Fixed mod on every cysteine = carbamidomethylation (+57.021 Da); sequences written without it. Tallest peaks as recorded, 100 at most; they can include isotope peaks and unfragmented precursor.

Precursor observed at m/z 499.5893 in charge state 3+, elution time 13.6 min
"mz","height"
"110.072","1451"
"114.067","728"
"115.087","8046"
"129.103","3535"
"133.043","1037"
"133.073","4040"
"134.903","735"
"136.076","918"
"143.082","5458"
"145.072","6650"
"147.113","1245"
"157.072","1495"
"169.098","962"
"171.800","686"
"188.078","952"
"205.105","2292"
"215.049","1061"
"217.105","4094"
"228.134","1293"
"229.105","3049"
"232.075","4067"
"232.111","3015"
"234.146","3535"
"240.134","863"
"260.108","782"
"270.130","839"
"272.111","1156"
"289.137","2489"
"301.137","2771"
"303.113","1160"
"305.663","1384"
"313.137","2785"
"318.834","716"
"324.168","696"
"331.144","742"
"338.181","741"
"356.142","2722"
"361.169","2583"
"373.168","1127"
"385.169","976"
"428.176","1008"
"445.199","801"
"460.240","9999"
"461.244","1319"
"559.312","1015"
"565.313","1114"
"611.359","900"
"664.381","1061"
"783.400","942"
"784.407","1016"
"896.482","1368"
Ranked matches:
1. AAACVQLSHVPESK (firm)
Formula: C63H105N19O21S
Theoretical neutral mass: 1495.7453 Da
Precursor error: +0.5 ppm
Share of listed intensity explained: 43%
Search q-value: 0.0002
Protein: AHNAK nucleoprotein 2 (Ahnak2, A0A7N9VR94)
Location: 2962-2975
Measured neutral mass: 1495.746 Da
Assignments: y1 = 147.113 | y2 = 234.146 | y4 = 460.240 | y5 = 559.312 | y7 = 783.400 | y8 = 896.482 | b2 = 143.082 | y1-H2O = 129.103 | b4-H2O = 356.142 | a2 = 115.087 | int. AAC = 303.113 | int. SHV = 324.168 | int. ACV = 331.144 | int. LSH = 338.181 | H immonium = 110.072 | C(cam) immonium = 133.043 | y4 13C = 461.244

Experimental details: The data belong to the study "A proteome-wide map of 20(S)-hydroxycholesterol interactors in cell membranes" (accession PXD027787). This one is from Mus musculus. Enzyme used for proteolysis: trypsin. Ion dissociation was performed by HCD.